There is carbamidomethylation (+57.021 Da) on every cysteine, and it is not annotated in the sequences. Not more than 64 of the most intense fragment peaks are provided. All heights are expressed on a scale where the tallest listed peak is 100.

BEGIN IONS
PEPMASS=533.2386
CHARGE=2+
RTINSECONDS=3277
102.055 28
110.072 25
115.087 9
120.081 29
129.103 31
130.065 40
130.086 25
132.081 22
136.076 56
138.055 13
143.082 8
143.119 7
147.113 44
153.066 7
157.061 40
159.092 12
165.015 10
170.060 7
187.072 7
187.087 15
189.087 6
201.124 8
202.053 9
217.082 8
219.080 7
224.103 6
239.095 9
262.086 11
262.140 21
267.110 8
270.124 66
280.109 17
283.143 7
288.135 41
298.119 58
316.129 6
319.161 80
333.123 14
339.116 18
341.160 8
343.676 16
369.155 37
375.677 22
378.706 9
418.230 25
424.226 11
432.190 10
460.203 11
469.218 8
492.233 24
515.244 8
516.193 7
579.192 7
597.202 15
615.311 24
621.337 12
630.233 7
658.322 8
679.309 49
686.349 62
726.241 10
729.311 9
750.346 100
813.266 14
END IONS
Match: EWAM[+15.9949]NVGDK (0.99)
Formula: C45H68N12O16S | Precursor mass error: +2.8 ppm | Protein match: Catechol O-methyltransferase (COMT, P21964) | Taxon: Homo sapiens | Residues whose order the peaks leave open: E1-W2, M4-N5
Marked peaks:
m/z 750.346: y7
m/z 319.161: y3
m/z 686.349: y7-64
m/z 298.119: b2-18
m/z 679.309: y6
m/z 147.113: y1
m/z 288.135: a2
m/z 369.155: b3-18
m/z 129.103: y1-18
m/z 102.055: a1
m/z 130.086: y1-17
m/z 418.230: y4
m/z 615.311: y6-64
m/z 375.677: y7^2
m/z 262.140: y2
m/z 343.676: y7-64^2
m/z 333.123: internal-AM[+15.9949]N
m/z 159.092: W immonium
m/z 460.203: y8-17^2
m/z 262.086: internal-M[+15.9949]N
m/z 432.190: internal-AM[+15.9949]NV
m/z 515.244: y5-17
m/z 516.193: b4-18
m/z 630.233: b5-18
m/z 219.080: internal-AM[+15.9949]
m/z 316.129: b2

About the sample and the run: Species: Homo sapiens. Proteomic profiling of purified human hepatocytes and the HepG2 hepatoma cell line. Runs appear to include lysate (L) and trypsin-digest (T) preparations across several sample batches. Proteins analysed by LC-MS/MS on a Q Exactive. The sample: method: Q Exactive, LC-MS/MS. The protease used was trypsin. How were the ions fragmented? By HCD.